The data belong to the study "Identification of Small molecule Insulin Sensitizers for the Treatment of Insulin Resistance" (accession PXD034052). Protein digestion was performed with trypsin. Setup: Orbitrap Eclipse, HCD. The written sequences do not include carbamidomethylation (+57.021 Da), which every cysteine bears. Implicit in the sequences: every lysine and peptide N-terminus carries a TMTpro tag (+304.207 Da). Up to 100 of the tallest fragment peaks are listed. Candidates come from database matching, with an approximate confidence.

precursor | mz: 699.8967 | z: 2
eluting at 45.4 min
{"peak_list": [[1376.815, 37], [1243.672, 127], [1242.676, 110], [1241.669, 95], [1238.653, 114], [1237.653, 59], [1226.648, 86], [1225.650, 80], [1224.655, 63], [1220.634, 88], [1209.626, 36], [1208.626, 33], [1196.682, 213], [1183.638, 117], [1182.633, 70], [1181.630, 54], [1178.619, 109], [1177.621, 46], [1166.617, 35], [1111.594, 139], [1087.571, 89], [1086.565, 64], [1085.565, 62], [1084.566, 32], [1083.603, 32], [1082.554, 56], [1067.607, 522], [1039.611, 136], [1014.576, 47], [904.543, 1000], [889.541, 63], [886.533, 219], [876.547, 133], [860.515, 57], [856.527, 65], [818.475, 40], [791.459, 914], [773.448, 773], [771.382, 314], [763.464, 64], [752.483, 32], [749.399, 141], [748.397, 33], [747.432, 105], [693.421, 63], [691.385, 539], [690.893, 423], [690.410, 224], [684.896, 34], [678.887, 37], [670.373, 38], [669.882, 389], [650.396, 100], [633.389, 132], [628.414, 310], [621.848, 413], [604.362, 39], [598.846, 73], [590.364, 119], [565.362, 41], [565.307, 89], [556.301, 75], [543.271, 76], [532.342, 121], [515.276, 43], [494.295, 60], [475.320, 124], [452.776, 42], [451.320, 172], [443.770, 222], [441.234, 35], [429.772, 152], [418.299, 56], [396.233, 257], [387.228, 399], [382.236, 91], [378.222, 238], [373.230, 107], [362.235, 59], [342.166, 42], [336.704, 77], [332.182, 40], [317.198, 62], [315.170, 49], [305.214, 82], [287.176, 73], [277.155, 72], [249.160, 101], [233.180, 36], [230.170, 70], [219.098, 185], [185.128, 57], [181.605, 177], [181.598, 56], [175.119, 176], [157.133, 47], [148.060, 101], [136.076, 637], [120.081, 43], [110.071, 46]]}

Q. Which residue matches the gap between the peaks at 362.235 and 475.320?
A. The gap is 113.085, which matches leucine or isoleucine (L/I), residue mass 113.084.

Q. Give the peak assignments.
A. 904.543 = b7 | 791.459 = b6 | 773.448 = b6-H2O | 136.076 = imm(Y) | 691.385 = precursor-NH3^2 | 1067.607 = b8 | 690.893 = precursor-H2O^2 | 690.410 = b5 | 886.533 = b7-H2O | 219.098 = y2 | 1039.611 = a8 | 876.547 = a7 | 633.389 = b4 | 475.320 = b2 | 532.342 = b3 | 148.060 = y1 | 249.160 = internal LY-CO | 305.214 = whole tag | 277.155 = internal LY | 763.464 = a6 | 362.235 = b1 | 185.128 = internal IA | 157.133 = internal IA-CO | 332.182 = y3

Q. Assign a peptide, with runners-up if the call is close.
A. GLGTGTLYIAE (near certain, 99%)